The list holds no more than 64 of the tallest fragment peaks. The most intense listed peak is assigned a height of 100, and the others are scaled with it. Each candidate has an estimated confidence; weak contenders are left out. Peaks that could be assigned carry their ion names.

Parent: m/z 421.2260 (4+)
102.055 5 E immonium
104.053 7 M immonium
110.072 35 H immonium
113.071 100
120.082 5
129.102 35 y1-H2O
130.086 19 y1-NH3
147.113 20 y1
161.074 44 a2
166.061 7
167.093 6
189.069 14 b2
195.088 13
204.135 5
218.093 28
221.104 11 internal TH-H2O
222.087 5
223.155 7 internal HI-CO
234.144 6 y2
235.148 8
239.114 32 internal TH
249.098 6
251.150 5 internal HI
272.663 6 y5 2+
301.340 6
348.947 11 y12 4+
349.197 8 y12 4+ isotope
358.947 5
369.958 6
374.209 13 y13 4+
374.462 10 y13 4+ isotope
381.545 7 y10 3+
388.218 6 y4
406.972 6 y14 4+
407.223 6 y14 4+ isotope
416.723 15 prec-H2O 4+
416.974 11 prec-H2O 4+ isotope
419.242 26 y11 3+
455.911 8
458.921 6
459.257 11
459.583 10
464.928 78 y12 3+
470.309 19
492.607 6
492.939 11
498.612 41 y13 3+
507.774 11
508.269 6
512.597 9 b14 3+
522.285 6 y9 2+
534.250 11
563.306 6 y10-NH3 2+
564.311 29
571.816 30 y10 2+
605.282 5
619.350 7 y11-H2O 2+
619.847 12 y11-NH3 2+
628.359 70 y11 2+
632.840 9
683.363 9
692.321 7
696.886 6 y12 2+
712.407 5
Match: GMTHIVREVDRPGSK
Chance of being right: 99%
Modified residues: none
Elemental formula: C70H120N24O22S
Precursor error: +1.1 ppm
Intensity explained: 64%
Backbone bonds with an ion: 10 of 14
Protein: Large ribosomal subunit protein uL3 (Rpl3, P27659)
Precursor neutral mass: 1680.875 Da
Specificity: one end was not made by the enzyme
Residues the ladder does not order: R7-D10, P12-G13

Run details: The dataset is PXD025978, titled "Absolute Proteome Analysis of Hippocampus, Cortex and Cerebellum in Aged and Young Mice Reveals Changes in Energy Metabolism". The sample is from Mus musculus. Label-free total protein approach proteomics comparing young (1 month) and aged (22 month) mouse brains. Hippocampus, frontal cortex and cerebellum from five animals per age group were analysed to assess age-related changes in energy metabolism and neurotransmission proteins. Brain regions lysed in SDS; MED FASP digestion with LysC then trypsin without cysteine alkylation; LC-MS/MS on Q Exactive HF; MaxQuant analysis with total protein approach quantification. The sample: strain: C57BL/10J; extract: SDS lysate, MED FASP LysC and trypsin digest. The digesting enzyme was trypsin. Acquisition: HCD on Q Exactive HF.